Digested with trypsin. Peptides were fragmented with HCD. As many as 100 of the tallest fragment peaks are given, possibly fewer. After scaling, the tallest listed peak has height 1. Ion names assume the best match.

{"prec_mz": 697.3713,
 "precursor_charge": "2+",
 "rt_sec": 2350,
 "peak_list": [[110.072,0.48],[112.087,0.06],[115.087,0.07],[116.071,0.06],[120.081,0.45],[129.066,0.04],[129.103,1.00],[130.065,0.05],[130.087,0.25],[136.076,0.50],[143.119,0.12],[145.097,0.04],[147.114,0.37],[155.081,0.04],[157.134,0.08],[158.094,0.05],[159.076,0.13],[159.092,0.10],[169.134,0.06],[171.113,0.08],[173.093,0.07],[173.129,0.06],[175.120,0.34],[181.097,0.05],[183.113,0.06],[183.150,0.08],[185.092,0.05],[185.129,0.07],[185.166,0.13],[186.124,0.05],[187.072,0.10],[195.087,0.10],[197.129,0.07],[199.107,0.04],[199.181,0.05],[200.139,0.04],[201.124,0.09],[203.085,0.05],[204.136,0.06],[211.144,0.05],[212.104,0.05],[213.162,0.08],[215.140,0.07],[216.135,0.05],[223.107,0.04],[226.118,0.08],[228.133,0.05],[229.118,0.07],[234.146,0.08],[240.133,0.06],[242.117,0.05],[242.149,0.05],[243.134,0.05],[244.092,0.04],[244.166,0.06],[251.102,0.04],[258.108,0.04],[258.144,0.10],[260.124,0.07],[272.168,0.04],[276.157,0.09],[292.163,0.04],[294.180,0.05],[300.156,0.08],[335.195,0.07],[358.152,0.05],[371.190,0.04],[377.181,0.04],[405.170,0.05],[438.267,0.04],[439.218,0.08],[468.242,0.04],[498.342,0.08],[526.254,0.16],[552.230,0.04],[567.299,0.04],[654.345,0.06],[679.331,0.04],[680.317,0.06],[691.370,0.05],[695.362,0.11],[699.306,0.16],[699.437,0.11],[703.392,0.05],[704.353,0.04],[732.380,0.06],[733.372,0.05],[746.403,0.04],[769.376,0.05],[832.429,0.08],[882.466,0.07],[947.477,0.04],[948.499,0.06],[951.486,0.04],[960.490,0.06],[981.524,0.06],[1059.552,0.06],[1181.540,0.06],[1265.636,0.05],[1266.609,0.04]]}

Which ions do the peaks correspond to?
147.114 → y1 +K
234.146 → y2 +S
335.195 → y3 +T
691.370 → y6 +QEV
1265.636 → y12
186.124 → b2 +KG
703.392 → b7
960.490 → b9 +QE
1059.552 → b10 +V
129.103 → y1-H2O
130.087 → y1-NH3
216.135 → y2-H2O
240.133 → b3-NH3
120.081 → Imm-F

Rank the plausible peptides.
KGAADFLQEVTSK (0.99)

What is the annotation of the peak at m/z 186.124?
m/z 186.124 = b2; the first 2 residues (KG), charge 1+.

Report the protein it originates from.
ABC transporter domain-containing protein (CFC21_042129, A0A9R1FL85), residues 428 to 440; the same sequence is also encoded elsewhere (other genes: 2).

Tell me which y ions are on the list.
y1, y2, y3, y6 and y12.